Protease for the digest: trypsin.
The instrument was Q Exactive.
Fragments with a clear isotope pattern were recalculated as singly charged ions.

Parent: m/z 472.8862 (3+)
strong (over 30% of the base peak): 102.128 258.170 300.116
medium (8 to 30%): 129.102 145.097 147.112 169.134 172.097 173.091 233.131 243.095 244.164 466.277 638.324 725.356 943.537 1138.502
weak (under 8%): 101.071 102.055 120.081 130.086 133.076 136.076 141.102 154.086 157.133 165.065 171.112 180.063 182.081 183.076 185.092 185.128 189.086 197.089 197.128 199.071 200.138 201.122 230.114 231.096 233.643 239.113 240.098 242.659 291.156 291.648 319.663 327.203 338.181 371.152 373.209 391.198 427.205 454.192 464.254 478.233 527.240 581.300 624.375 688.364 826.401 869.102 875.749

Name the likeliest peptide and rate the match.
M[Oxidation]IQSDTSGDYRK
Conf.: very strong, 99%

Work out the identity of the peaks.
101.071 [Imm-Q], 129.102 [y1-H2O], 130.086 [y1-NH3], 136.076 [Imm-Y], 147.112 [y1], 197.128 [b2-CH4SO], 233.131 [a2], 233.643 [y3^2], 291.156 [y4^2], 319.663 [y5^2], 466.277 [y3], 581.300 [y4], 638.324 [y5], 725.356 [y6], 826.401 [y7], 1138.502 [y10-H2O]

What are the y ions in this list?
y1, y3, y4, y5, y6 and y7.

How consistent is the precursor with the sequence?
m/z calculated: 472.8856. Resulting error: +1.2 ppm.

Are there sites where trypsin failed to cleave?
Yes: after R11 (1 in all).

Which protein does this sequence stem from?
Annexin (anxa5b, Q803A1), residues 295 to 306.